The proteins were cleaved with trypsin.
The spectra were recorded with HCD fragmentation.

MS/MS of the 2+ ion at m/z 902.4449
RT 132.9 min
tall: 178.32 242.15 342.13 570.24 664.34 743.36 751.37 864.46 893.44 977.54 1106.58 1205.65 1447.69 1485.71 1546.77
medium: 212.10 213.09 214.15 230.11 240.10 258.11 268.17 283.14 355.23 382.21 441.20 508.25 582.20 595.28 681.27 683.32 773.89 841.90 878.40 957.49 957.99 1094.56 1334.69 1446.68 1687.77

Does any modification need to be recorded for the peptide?
Nope.

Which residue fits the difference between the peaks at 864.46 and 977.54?
A residue mass of 113.08, that of leucine or isoleucine (L/I), matches the observed gap of 113.08.

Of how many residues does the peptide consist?
Its length is 16 residues.

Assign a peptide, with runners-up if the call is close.
- QEPDEVEILSGVFEGR | secure, 99%

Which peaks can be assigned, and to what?
| m/z | ion |
|---|---|
| 508.25 | y4 |
| 664.34 | y6 |
| 751.37 | y7 |
| 864.46 | y8 |
| 977.54 | y9 |
| 1106.58 | y10 |
| 1205.65 | y11 |
| 1334.69 | y12 |
| 1546.77 | y14 |
| 773.89 | y14++ |
| 258.11 | b2 |
| 240.10 | b2-H2O |
| 582.20 | b5-NH3 |
| 681.27 | b6-NH3 |
| 230.11 | a2 |
| 893.44 | precursor-H2O++ |
| 213.09 | int(PD) |
| 342.13 | int(EPD) |
| 441.20 | int(PDEV) |
| 570.24 | int(PDEVE) |
| 683.32 | int(PDEVEI) |

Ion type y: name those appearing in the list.
y4, y6, y7, y8, y9, y10, y11, y12 and y14.

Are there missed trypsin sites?
Count: 0.

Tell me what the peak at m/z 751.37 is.
m/z 751.37 is labelled y7, which refers to the last 7 residues (SGVFEGR), charge 1+.